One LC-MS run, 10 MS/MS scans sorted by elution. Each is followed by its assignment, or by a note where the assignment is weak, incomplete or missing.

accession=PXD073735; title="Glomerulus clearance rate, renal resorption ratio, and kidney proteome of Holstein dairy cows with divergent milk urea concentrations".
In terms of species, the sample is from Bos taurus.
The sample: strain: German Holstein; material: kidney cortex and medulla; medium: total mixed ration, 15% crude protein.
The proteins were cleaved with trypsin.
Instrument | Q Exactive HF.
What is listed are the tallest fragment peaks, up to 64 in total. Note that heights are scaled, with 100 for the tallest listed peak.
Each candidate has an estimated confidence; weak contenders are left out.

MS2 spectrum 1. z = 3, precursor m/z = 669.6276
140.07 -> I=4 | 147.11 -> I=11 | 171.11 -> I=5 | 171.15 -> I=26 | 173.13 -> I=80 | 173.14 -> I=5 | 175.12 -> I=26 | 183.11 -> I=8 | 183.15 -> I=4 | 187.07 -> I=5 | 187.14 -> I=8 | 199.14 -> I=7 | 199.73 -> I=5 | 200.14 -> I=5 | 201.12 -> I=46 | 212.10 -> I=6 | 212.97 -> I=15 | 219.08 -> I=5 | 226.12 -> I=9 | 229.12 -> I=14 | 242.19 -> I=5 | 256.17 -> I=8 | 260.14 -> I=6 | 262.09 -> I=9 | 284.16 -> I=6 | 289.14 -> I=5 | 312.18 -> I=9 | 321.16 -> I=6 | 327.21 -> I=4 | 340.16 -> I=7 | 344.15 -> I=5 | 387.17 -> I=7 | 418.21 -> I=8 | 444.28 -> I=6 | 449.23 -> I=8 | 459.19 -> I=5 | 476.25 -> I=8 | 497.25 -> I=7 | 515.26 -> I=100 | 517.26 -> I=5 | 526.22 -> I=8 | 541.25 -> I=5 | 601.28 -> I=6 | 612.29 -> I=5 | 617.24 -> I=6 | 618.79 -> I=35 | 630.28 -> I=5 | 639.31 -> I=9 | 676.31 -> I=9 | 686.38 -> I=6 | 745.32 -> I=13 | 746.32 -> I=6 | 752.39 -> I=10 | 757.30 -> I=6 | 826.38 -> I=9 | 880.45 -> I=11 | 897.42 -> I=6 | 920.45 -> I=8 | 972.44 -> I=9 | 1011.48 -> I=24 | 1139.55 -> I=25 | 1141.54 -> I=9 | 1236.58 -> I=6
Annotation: y1 at 147.11 | y2 at 321.16 | y3 at 418.21 | y4 at 515.26 | y5 at 630.28 | y6 at 745.32 | y8 at 972.44 | b2 at 201.12 | b2-H2O at 183.11 | b8-H2O at 757.30 | a2 at 173.13
Ranked matches: {"TVEN(deam)GSDALM(ox)NLDDPPC(pam)K": "very likely"}
Molecular formula: C81H131N21O34S2
Precursor error: +0.0 ppm
Matched intensity: 39%
Observed mass: 2005.861 Da
Residues the ladder does not order: T1-V2, E3-M10, N11-L12

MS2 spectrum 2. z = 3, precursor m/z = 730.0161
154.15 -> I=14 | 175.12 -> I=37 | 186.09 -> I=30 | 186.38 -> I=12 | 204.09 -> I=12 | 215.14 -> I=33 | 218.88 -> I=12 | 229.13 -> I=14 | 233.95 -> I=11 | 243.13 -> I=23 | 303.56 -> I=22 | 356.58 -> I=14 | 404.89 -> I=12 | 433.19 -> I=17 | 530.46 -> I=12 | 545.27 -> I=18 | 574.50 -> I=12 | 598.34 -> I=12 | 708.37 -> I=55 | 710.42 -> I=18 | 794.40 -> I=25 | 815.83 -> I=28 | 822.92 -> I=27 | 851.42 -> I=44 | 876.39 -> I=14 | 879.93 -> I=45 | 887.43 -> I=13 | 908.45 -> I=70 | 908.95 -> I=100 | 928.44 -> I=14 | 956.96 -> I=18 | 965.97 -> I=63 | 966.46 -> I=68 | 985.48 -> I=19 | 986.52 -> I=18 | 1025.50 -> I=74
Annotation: y1 at 175.12 | y11^2 at 598.34 | y13^2 at 708.37 | y15^2 at 794.40 | y16^2 at 822.92 | y17^2 at 851.42 | y18^2 at 879.93 | y19^2 at 908.45 | y20^2 at 965.97 | b3 at 186.09 | y2-NH3 at 229.13 | y20-H2O^2 at 956.96 | y19^2+i at 908.95
Ranked matches: {"GAGADGGGGGDGYGSLRPGWPVAR as its M+1 isotope": "very likely"}
Molecular formula: C93H139N31O31
Matched intensity: 52%
Observed mass: 2187.026 Da (M+1 peak)
Residues the ladder does not order: G1-G3, G10-D11, G12-Y13, G14-A23

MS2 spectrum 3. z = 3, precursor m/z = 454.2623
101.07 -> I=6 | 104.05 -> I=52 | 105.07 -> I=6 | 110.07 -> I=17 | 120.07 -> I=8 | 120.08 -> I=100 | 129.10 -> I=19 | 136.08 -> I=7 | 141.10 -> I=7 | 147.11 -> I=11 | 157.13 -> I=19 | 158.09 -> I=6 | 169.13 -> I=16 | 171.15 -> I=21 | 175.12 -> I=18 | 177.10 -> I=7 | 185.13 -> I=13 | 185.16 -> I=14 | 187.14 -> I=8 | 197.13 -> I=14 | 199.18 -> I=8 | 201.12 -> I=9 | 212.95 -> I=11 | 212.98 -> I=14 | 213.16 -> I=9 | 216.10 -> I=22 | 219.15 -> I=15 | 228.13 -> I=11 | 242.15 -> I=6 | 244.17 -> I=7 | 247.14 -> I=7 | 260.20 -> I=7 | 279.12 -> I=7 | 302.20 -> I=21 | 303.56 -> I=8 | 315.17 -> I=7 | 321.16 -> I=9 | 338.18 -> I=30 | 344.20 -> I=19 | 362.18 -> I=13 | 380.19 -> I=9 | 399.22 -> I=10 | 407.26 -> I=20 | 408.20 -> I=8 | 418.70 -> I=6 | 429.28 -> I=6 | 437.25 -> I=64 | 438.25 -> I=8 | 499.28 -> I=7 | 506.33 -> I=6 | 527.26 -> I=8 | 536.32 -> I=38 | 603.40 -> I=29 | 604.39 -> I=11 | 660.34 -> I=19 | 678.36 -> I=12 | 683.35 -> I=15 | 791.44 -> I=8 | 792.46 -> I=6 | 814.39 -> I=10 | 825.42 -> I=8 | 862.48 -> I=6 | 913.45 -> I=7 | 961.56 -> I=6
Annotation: y1 at 147.11 | y2 at 260.20 | y3 at 407.26 | y4 at 506.33 | y5^2 at 302.20 | y7 at 791.44 | y8 at 862.48 | y9 at 961.56 | b2 at 185.13 | b5 at 499.28 | y1-H2O at 129.10 | a2 at 157.13 | a3 at 244.17 | internal VAG at 228.13 | internal SQV at 315.17 | internal PVF at 344.20 | imm Q at 101.07 | imm M at 104.05 | imm F at 120.08
Ranked matches: {"ALSQVAGMPVFLK": "very likely"}
Molecular formula: C63H105N15O16S
Precursor error: +4.9 ppm
Matched intensity: 37%
Observed mass: 1359.765 Da
Residues the ladder does not order: A1-L2, S3-Q4, G7-M8

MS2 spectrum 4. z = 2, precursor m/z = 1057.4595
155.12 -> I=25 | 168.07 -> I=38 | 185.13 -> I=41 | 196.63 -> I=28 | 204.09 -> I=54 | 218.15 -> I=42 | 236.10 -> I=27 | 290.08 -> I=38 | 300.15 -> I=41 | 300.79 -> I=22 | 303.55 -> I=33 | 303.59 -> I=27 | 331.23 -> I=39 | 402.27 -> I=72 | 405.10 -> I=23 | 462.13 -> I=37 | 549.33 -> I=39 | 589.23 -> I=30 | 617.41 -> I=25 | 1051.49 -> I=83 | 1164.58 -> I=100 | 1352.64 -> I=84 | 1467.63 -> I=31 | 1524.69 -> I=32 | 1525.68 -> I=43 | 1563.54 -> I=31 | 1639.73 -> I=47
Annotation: y2 at 218.15 | y3 at 331.23 | y4 at 402.27 | y5 at 549.33 | y9 at 1051.49 | y10 at 1164.58 | y12 at 1352.64 | y14 at 1524.69 | y15 at 1639.73 | b2 at 185.13 | b3 at 300.15 | b5 at 589.23 | internal DC(pam) at 290.08 | internal DC(pam)D at 405.10 | internal DC(pam)DG at 462.13 | y14+i at 1525.68
Ranked matches: {"LADC(pam)DGDGMLDEEEFALAK as its M+1 isotope": "near certain"}
Molecular formula: C88H137N21O35S2
Matched intensity: 70%
Observed mass: 2112.904 Da (M+1 peak)
Residues the ladder does not order: L1-A2, G6-D7, G8-M9, D11-E14, A18-K19

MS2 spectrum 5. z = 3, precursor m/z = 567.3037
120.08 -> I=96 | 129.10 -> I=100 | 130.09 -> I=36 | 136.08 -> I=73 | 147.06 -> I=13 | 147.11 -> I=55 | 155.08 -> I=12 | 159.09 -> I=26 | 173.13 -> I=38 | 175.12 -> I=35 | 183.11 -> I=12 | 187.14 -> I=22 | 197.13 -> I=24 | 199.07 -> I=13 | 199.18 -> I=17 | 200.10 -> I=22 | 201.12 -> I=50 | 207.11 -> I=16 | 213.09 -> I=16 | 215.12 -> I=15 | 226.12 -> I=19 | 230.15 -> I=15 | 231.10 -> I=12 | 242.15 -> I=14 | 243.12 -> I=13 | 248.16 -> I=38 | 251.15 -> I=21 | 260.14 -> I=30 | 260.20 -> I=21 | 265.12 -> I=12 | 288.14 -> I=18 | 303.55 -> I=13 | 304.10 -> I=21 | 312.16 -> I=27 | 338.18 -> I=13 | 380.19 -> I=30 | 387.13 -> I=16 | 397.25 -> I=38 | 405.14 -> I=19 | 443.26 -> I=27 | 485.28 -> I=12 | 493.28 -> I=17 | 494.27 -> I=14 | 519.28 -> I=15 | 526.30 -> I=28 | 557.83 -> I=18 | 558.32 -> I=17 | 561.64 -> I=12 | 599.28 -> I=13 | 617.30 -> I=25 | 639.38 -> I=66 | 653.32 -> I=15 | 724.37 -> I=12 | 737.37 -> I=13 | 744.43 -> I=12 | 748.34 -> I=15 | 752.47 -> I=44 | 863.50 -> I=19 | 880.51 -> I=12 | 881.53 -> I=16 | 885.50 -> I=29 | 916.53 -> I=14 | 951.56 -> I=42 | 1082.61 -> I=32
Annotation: y1 at 147.11 | y2 at 260.20 | y3 at 397.25 | y4 at 526.30 | y5 at 639.38 | y6 at 752.47 | y8 at 951.56 | y9 at 1082.61 | b2 at 288.14 | b5 at 617.30 | b6 at 748.34 | y1-H2O at 129.10 | y1-NH3 at 130.09 | y7-NH3 at 863.50 | b5-H2O at 599.28 | a2 at 260.14 | internal LEH at 380.19 | internal C(pam)ET-H2O at 387.13 | internal C(pam)ET at 405.14 | internal ILEH at 493.28
Ranked matches: {"LC(pam)ETVMAQILEHLK as its M+1 isotope": "near certain"}
Molecular formula: C74H127N19O22S2
Matched intensity: 41%
Observed mass: 1698.889 Da (M+1 peak)
Residues the ladder does not order: L1-C2, E3-V5, A7-Q8

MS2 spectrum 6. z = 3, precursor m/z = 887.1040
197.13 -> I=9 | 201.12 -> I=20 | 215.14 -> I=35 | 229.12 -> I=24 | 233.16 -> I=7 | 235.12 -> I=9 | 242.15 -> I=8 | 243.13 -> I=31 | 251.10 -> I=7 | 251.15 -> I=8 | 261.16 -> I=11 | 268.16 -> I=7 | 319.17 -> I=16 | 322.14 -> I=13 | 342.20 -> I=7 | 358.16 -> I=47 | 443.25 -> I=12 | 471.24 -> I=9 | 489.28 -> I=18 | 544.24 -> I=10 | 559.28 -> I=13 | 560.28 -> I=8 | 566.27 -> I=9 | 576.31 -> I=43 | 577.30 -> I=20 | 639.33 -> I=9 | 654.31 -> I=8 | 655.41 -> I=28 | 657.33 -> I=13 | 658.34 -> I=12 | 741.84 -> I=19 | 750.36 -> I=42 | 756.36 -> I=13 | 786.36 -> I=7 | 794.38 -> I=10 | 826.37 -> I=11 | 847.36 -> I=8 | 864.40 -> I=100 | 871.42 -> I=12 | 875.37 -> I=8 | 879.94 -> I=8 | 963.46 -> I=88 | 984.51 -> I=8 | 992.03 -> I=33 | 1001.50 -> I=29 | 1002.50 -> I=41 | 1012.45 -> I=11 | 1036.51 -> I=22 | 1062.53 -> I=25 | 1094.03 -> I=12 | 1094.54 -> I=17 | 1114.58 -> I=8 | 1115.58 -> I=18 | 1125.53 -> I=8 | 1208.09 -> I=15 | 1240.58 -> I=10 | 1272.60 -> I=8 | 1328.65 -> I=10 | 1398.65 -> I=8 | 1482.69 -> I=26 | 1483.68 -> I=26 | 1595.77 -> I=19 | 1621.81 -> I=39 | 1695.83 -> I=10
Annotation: y3 at 319.17 | y5 at 489.28 | y6 at 576.31 | y7 at 750.36 | y8 at 864.40 | y9 at 963.46 | y10 at 1062.53 | y15 at 1621.81 | y16^2 at 879.94 | y19^2 at 1094.03 | y21^2 at 1208.09 | y22^2 at 1272.60 | b2 at 243.13 | b3 at 358.16 | b4 at 471.24 | b5 at 657.33 | b6 at 786.36 | b8 at 1036.51 | b12 at 1482.69 | b12^2 at 741.84 | b13 at 1595.77 | y6-NH3 at 559.28 | y8-NH3 at 847.36 | y16-NH3^2 at 871.42 | a2 at 215.14 | a4 at 443.25 | internal DL-CO at 201.12 | internal DL at 229.12 | internal HP at 235.12 | internal LH at 251.15 | internal EDLW at 544.24 | internal WELH at 566.27 | b12+i at 1483.68
Ranked matches: {"IEDLWELHPSFDIVVNC(pam)SGLGSR as its M+2 isotope": "near certain"}
Molecular formula: C118H181N31O37S
Matched intensity: 66%
Observed mass: 2658.290 Da (M+2 peak)
Residues the ladder does not order: P9-D12, G19-L20, G21-R23

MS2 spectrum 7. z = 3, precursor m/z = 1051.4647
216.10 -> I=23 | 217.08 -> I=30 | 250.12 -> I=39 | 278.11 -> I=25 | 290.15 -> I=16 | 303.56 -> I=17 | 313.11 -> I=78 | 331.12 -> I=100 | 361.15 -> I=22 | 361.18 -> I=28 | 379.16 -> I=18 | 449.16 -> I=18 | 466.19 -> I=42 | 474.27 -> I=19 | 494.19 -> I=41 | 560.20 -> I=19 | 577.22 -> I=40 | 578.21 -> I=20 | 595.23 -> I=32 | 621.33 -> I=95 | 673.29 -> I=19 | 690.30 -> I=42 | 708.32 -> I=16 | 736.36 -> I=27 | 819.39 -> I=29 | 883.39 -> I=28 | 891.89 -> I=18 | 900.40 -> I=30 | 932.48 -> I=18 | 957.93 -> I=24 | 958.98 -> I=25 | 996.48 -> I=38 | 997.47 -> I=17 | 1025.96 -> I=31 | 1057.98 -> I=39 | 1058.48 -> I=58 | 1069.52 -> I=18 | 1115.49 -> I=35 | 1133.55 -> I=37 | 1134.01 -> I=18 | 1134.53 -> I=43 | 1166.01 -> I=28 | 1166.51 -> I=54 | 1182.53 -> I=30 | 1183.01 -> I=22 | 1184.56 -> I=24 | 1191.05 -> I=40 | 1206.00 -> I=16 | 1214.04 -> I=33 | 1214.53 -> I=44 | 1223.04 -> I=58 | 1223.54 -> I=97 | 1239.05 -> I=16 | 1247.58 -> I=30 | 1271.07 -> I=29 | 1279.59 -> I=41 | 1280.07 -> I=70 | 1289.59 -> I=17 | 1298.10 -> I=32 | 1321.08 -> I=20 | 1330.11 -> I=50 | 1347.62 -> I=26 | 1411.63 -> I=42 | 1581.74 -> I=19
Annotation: y2 at 290.15 | y3 at 361.18 | y4 at 474.27 | y5 at 621.33 | y6 at 736.36 | y7 at 883.39 | y8 at 996.48 | y9 at 1133.55 | y11 at 1411.63 | y13 at 1581.74 | y14^2 at 900.40 | y15^2 at 957.93 | y17^2 at 1057.98 | y18^2 at 1115.49 | y19^2 at 1166.01 | y20^2 at 1223.04 | y21^2 at 1279.59 | y22^2 at 1330.11 | b2 at 217.08 | b3 at 331.12 | b4 at 494.19 | b5 at 595.23 | b6 at 708.32 | y7-CH4SO at 819.39 | y8-CH4SO at 932.48 | y10-CH4SO at 1184.56 | y11-CH4SO at 1347.62 | y14-NH3^2 at 891.89 | y19-CH4SO^2 at 1134.01 | y20-H2O^2 at 1214.04 | y20-NH3^2 at 1214.53 | y21-CH4SO^2 at 1247.58 | y21-NH3^2 at 1271.07 | y22-CH4SO^2 at 1298.10 | y22-H2O^2 at 1321.08 | b3-H2O at 313.11 | b5-H2O at 577.22 | b5-NH3 at 578.21 | b6-H2O at 690.30 | a4 at 466.19 | internal TN at 216.10 | internal NY-CO at 250.12 | internal NY at 278.11 | internal TNY at 379.16 | y17^2+i at 1058.48 | y19^2+i at 1166.51 | y20^2+i at 1223.54
Ranked matches: {"DTNYTLNTDSLDW(diox)GLYDHLM(ox)DFLADR": "very likely"}
Molecular formula: C137H198N34O50S
Precursor error: +0.2 ppm
Matched intensity: 80%
Observed mass: 3151.372 Da
Residues the ladder does not order: D1-T2, S10-L11, G14-L15, Y16-D17, D25-R26

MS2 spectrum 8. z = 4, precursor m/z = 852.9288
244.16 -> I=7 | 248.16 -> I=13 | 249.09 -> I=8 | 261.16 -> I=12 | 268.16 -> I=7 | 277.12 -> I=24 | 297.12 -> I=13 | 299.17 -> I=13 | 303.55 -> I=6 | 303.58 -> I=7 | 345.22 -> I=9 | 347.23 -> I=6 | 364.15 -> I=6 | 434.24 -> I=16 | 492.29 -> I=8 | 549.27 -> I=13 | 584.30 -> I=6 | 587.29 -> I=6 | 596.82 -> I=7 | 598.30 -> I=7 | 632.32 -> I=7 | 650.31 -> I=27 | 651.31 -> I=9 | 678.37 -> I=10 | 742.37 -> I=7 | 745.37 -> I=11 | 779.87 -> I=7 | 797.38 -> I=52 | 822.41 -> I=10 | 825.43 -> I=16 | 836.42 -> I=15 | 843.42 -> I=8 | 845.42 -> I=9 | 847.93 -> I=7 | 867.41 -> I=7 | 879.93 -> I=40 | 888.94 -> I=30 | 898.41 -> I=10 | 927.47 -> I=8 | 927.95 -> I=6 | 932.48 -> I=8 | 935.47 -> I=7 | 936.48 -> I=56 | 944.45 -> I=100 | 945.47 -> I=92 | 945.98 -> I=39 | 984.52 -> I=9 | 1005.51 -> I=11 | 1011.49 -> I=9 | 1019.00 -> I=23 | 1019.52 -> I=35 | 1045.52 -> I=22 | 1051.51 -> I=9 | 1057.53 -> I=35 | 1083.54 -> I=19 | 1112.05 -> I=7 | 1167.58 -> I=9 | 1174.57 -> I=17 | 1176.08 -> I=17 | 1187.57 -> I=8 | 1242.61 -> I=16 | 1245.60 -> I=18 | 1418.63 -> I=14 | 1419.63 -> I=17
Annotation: y2 at 248.16 | y3 at 434.24 | y4 at 549.27 | y5 at 650.31 | y6 at 797.38 | y7 at 944.45 | y8 at 1057.53 | y10 at 1242.61 | b2 at 249.09 | b5 at 598.30 | b9 at 898.41 | b10 at 1011.49 | b12 at 1245.60 | b14^2 at 745.37 | b16^2 at 845.42 | b17^2 at 888.94 | b18^2 at 945.47 | b19^2 at 1019.00 | b20^2 at 1083.54 | b21^2 at 1112.05 | b22^2 at 1176.08 | y9-H2O at 1167.58 | y9-H2O^2 at 584.30 | b15-H2O^2 at 779.87 | b16-H2O^2 at 836.42 | b17-H2O^2 at 879.93 | b18-H2O^2 at 936.48 | internal LF at 261.16 | internal FE at 277.12 | internal GQL at 299.17 | internal FTD at 364.15
Ranked matches: {"M(ox)TVIHGGADIPHPFSISLFEGQLFFTDWTK as its M+1 isotope": "very likely"}
Molecular formula: C160H231N37O44S
Matched intensity: 66%
Observed mass: 3407.686 Da (M+1 peak)
Residues the ladder does not order: M1-T2, V3-H5, G6-D9, P11-H12, P13-F14, S15-I16, T29-K30

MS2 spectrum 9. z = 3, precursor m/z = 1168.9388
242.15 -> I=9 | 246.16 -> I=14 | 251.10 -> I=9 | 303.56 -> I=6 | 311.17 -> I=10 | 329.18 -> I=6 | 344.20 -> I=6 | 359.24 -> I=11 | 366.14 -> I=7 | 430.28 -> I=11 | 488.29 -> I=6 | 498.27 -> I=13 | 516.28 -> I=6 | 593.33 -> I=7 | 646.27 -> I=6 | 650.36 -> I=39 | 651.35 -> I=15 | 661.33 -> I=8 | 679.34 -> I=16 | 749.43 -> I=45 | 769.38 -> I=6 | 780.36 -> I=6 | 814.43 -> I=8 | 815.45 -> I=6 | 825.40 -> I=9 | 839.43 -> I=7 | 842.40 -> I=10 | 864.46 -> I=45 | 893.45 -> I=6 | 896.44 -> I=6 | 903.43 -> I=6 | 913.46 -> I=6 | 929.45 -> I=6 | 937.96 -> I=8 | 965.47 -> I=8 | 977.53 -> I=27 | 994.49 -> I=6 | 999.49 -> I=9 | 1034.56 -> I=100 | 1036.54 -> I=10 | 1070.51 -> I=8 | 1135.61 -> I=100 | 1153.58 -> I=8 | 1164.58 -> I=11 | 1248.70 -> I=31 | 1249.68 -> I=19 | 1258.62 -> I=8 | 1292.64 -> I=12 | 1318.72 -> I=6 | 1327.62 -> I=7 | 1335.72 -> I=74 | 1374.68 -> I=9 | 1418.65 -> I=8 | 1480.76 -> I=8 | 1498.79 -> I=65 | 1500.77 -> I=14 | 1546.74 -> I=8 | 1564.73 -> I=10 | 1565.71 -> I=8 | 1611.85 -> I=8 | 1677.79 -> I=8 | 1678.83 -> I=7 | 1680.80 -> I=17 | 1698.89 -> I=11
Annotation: y2 at 246.16 | y3 at 359.24 | y4 at 430.28 | y5 at 593.33 | y6 at 650.36 | y7 at 749.43 | y8 at 864.46 | y9 at 977.53 | y10 at 1034.56 | y11 at 1135.61 | y12 at 1248.70 | y13 at 1335.72 | y14 at 1498.79 | y15 at 1611.85 | y16 at 1698.89 | y30^2 at 1678.83 | b5 at 516.28 | b6 at 679.34 | b7 at 842.40 | b8 at 913.46 | b13 at 1564.73 | b14^2 at 839.43 | b15^2 at 903.43 | y13-NH3 at 1318.72 | y14-H2O at 1480.76 | b5-H2O at 498.27 | b6-H2O at 661.33 | b13-H2O at 1546.74 | b16-H2O^2 at 937.96 | b17-H2O^2 at 994.49 | a5 at 488.29 | a6 at 651.35 | internal LQ at 242.15 | internal YS at 251.10 | internal LQS-H2O at 311.17 | internal LQS at 329.18
Ranked matches: {"FTGPLYYANKDFFLQSLYSLTGLDVGYAIAR as its M+1 isotope": "very likely"}
Molecular formula: C167H243N37O46
Matched intensity: 76%
Observed mass: 3503.795 Da (M+1 peak)
Residues the ladder does not order: T2-L5, N9-F13, A30-R31

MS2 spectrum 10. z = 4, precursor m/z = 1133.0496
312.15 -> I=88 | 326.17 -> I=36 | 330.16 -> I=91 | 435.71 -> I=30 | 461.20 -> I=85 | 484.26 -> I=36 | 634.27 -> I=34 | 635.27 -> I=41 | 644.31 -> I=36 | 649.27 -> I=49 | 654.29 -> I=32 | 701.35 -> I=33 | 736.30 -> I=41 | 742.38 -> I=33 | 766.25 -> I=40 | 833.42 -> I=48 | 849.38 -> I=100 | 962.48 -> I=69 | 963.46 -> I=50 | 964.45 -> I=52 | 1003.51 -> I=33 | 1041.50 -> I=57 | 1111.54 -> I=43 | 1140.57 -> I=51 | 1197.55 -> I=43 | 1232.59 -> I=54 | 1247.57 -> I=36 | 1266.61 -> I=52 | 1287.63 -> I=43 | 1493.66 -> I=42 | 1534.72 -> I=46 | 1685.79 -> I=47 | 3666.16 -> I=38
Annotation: y4 at 484.26 | y9 at 1041.50 | y10 at 1140.57 | y11 at 1287.63 | y11^2 at 644.31 | b3 at 330.16 | b4 at 461.20 | b8 at 833.42 | b23^2 at 1232.59 | b3-H2O at 312.15 | b30-NH3^2 at 1685.79
Ranked matches: {"DTLMITGTPEVTC(pam)VVVNVGHDNPEVQFSWFVDDVEVHTAR as its M+2 isotope": "toss-up", "DTLMITGTPEVTC(pam)VVVNVGHDN(deam)PEVQFSWFVDDVEVHTAR as its M+1 isotope": "long shot", "DTLMITGTPEVTC(pam)VVVN(deam)VGHDNPEVQFSWFVDDVEVHTAR as its M+1 isotope": "long shot"}
Observed mass: 4528.169 Da (M+2 peak)